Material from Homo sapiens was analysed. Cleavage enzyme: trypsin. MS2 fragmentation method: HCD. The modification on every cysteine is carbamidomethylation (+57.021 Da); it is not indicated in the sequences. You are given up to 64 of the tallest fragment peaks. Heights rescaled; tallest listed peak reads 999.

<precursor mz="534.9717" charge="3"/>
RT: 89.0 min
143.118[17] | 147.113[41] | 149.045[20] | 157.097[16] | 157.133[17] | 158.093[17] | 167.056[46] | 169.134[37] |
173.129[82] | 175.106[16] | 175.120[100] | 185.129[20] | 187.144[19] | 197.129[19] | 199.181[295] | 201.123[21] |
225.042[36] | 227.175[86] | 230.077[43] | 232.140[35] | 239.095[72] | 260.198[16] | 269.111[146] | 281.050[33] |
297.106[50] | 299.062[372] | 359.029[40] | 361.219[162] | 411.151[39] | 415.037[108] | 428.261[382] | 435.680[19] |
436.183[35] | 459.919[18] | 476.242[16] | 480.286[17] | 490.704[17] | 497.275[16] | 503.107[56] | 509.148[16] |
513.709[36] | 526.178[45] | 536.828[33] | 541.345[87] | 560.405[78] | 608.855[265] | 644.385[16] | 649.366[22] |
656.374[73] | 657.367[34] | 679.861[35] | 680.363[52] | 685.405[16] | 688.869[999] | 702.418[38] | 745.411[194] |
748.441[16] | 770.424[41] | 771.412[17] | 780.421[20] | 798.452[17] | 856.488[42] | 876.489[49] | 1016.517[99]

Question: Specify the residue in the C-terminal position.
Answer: R (arginine).

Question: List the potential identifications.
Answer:
- LLCGSLTRLLDSVR - 99%

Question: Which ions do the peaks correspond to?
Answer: 158.093 [y1-17] | 173.129 [internal-SL-28] | 175.120 [y1] | 199.181 [a2] | 201.123 [internal-SL] | 227.175 [b2] | 361.219 [y3] | 476.242 [y4] | 480.286 [y8(2+)] | 497.275 [y13(3+)] | 536.828 [y9(2+)] | 608.855 [y11(2+)] | 679.861 [y12-18(2+)] | 680.363 [y12-17(2+)] | 688.869 [y12(2+)] | 702.418 [y6] | 745.411 [y13(2+)]